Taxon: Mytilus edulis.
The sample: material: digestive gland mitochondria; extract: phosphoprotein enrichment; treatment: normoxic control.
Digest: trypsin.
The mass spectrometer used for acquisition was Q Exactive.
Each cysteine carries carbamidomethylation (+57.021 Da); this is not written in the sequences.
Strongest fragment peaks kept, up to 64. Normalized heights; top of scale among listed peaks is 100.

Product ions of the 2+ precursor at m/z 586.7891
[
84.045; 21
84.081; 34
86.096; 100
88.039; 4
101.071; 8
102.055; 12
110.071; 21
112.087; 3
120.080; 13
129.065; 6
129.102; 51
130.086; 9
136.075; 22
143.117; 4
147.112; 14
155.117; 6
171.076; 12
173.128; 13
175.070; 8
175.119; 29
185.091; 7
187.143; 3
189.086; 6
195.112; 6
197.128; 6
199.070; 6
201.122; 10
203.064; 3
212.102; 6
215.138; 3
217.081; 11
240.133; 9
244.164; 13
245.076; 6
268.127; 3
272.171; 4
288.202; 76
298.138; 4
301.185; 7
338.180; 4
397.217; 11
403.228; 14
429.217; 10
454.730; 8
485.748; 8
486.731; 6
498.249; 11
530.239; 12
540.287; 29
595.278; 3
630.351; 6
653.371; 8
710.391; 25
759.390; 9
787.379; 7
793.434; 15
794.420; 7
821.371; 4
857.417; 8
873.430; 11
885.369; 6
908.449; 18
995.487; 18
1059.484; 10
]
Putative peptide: ISDM(ox)GLHDLR
Match probability: 99%
Close rivals: none
Mods: oxidation on M4
Formula: C48H81N15O17S
Intensity explained: 55%
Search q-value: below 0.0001
Precursor neutral mass: 1171.564 Da
Fragment ions: 86.096 Imm-L/I, 288.202 y2, 540.287 y4, 175.119 y1, 710.391 y6, 110.071 Imm-H, 908.449 y8-CH4SO, 995.487 y9-CH4SO, 793.434 y7-CH4SO, 403.228 y3, 173.128 a2, 397.217 y7-CH4SO 2+, 429.217 y7 2+, 201.122 b2, 1059.484 y9, 175.070 SD-CO internal, 653.371 y5, 857.417 y7, 454.730 y8-CH4SO 2+, 885.369 b8, 486.731 y8 2+, 298.138 b3-H2O, 821.371 b8-CH4SO, 88.039 Imm-D, 203.064 SD internal, 112.087 Imm-R-NH3